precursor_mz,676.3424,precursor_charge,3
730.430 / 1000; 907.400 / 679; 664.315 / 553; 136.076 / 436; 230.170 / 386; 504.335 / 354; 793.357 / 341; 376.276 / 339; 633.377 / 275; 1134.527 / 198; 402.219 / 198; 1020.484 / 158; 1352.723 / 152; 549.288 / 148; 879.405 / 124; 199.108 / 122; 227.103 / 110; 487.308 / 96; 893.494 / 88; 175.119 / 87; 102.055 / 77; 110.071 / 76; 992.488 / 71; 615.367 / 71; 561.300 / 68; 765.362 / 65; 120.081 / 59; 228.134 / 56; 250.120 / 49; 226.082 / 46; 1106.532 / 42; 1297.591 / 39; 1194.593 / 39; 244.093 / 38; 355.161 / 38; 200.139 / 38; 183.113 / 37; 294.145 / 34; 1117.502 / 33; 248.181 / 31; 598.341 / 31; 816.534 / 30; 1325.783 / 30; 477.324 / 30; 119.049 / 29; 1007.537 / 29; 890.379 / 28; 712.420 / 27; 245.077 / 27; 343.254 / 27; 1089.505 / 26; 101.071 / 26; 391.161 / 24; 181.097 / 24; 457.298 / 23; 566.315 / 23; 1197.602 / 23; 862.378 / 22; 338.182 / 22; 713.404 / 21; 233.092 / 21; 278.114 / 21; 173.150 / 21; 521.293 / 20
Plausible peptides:
1. [TMT6plex]-GDFDENLNYPEQK[TMT6plex], confident, 99%
Intensity explained: 88%
Cleavages seen: 11 of 12
Protein match: Vacuolar protein sorting-associated protein 29 (VPS29, Q9UBQ0)
Organism: Homo sapiens
Observed mass: 2026.005 Da
Order taken from the database: G1-D2
Fragment annotation: 101.071 -> imm. Q, 102.055 -> imm. E, 120.081 -> imm. F, 136.076 -> imm. Y, 199.108 -> int PE-CO, 200.139 -> int NL-CO, 226.082 -> int EN-H2O, 227.103 -> int PE, 228.134 -> int NL, 230.170 -> tag ion, 244.093 -> int EN, 245.077 -> int DE, 250.120 -> int NY-CO, 278.114 -> int NY, 355.161 -> int PEQ, 376.276 -> y1, 402.219 -> b2, 487.308 -> y2-NH3, 504.335 -> y2, 521.293 -> a3, 549.288 -> b3, 615.367 -> y3-H2O, 633.377 -> y3, 664.315 -> b4, 712.420 -> y4-H2O, 713.404 -> y4-NH3, 730.430 -> y4, 765.362 -> a5, 793.357 -> b5, 879.405 -> a6, 890.379 -> b6-NH3, 893.494 -> y5, 907.400 -> b6, 992.488 -> a7, 1007.537 -> y6, 1020.484 -> b7, 1106.532 -> a8, 1117.502 -> b8-NH3, 1134.527 -> b8, 1297.591 -> b9

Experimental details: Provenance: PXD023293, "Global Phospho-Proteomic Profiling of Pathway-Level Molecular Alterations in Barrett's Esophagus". Sample from Homo sapiens. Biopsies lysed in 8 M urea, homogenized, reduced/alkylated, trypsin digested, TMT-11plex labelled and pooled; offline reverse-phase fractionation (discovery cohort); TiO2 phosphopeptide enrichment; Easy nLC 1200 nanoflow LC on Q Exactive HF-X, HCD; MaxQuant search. Sample details: material: esophageal biopsy; multiplexed: Barrett's esophagus, paired adjacent normal and non-Barrett's control biopsies. Peptides were generated by digestion with trypsin. Spectrometer: Q Exactive HF-X. Fragment peaks have been charge-reduced to 1+ wherever their charge could be determined.